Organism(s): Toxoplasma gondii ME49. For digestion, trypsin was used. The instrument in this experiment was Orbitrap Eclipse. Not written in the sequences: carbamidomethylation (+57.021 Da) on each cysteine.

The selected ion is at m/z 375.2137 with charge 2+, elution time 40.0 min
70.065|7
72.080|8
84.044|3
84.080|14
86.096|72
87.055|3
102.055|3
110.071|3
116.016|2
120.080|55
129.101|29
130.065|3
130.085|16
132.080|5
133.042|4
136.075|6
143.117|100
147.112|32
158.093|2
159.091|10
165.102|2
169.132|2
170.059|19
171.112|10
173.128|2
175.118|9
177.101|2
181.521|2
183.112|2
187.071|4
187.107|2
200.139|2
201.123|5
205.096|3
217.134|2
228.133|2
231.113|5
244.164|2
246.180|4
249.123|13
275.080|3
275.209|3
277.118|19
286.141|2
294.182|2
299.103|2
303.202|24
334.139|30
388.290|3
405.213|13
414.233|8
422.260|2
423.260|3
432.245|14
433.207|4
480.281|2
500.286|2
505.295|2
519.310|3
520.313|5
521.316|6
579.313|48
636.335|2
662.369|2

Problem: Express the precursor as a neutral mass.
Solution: Neutral mass = 2 × (m/z − 1.00728) = 748.413 Da.

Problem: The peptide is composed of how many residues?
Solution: Its length is 7 residues.

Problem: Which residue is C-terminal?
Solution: It is lysine (K).

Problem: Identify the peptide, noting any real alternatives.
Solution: GLFEGVK - secure

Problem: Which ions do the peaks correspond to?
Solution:
immonium V: 72.080
immonium E-18: 84.044
immonium K-17: 84.080
immonium L/I: 86.096
immonium E: 102.055
immonium F: 120.080
y1-18: 129.101
y1-17: 130.085
a2: 143.117
y1: 147.112
b2: 171.112
internal-EG: 187.071
y2: 246.180
internal-FE-28: 249.123
internal-FE: 277.118
internal-EGV: 286.141
y3: 303.202
internal-FEG: 334.139
y4-18: 414.233
y4: 432.245
internal-FEGV: 433.207
y5: 579.313

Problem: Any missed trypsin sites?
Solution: It has none.

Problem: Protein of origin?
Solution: Myosin-D (Q9XYF6), residues 622 to 628.

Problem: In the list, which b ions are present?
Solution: b2.

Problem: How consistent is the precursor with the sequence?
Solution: Compared with the calculated m/z (375.2132), the error amounts to +1.2 ppm.